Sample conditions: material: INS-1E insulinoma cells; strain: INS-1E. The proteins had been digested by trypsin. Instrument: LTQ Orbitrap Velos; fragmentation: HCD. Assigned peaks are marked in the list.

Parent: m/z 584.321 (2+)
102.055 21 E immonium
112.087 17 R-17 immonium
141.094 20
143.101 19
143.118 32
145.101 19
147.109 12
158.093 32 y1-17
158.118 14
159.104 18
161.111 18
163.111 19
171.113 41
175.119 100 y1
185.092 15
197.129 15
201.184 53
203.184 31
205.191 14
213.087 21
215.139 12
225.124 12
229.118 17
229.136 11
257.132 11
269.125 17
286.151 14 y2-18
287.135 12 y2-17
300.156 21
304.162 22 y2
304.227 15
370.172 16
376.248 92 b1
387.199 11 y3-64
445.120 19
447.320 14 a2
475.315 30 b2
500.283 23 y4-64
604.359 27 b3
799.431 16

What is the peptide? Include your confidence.
(+304.21)-AVELM(+15.99)ER 99%